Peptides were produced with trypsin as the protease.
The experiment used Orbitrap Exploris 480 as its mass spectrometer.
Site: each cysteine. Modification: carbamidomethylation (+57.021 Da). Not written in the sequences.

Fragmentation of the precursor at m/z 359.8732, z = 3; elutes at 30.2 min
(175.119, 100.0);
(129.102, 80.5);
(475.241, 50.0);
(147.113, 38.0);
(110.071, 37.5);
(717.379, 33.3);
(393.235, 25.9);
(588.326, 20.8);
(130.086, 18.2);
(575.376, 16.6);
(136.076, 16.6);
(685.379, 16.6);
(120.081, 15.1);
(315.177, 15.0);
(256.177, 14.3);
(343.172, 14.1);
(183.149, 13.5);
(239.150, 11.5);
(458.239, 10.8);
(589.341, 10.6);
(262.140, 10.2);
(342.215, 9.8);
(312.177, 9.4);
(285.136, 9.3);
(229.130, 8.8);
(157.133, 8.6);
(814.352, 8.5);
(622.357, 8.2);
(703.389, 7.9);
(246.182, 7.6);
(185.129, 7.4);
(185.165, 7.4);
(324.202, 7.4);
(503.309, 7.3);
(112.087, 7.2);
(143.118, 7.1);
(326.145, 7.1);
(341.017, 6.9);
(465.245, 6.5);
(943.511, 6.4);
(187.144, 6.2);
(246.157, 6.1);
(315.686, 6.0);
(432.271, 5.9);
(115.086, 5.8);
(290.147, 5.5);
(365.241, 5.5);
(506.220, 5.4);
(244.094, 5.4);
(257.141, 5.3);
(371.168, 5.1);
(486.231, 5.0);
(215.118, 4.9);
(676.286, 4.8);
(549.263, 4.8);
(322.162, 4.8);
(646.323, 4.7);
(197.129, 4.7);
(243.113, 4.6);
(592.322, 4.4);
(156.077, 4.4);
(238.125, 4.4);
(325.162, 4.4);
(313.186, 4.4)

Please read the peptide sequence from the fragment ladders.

Given a precursor m/z of 359.8732 and a charge of 3+, the neutral mass equals 1076.598 Da.

For the y series, read from the C-terminus and start from water plus a proton (19.018):
y1 175.119: +156.101 = R
y2 312.177: +137.058 = H
y3 475.241: +163.064 = Y
y4 588.326: +113.085 = L/I
y5 685.379: +97.053 = P
From the last y ion up to MH+: 392.23 = a gap, left open

The b series goes from the N-terminus, and its starting value is a proton (1.007):
b2 256.177: +255.170 = a gap (could be R + V, in either order)
b3 393.235: +137.058 = H

That gives [255.170 Da]HPLYHR; these steps do not settle the rest. Each L may be isoleucine.

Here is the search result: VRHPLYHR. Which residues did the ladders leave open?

The gap of 255.170 is VR, calculated 255.170.
The whole peptide comes to 1076.599 Da, against 1076.598 measured.

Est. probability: 99%
Ion assignments: 175.119 is y1, 475.241 is y3, 110.071 is imm H, 393.235 is b3, 588.326 is y4, 136.076 is imm Y, 685.379 is y5, 120.081 is b2-17^2+, 256.177 is b2, 239.150 is b2-17, 312.177 is y2, 229.130 is y5^3+, 112.087 is imm R-17, 365.241 is a3, 238.125 is y3^2+